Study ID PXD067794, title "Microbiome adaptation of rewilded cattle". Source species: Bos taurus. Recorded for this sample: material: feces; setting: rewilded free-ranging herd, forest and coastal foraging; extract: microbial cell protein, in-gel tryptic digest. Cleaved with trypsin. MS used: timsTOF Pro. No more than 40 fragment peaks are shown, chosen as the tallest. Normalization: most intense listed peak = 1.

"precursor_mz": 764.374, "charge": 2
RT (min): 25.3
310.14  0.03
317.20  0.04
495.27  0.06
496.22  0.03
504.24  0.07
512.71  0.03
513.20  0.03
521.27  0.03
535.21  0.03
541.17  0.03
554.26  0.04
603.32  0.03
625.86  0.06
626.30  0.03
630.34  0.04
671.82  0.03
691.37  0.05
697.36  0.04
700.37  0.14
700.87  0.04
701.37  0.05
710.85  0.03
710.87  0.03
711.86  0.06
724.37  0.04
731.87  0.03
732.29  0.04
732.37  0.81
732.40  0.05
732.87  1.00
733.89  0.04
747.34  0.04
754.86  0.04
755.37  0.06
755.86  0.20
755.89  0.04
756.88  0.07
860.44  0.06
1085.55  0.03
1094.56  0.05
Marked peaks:
521.27 y4
697.36 b5
860.44 b6 +Y
504.24 b7^2+ +M[Oxidation]
732.37 precursor-CH4SO^2+
755.37 precursor-H2O^2+
755.86 precursor-NH3^2+
732.87 precursor-CH4SO^2+ isotope
Peptide: IRYYTYM[Oxidation]IM[Oxidation]NK
Probability: 0.90
Mods: oxidation on M7 and oxidation on M9
Monoisotopic mass: 1526.7262 Da
Intensity explained: 62%
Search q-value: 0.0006
Protein match: Complement C3 (C3, Q2UVX4)
Protein positions: 485-495
Observed mass: 1526.733 Da
Stretches of unproven order: I1-T5, I8-K11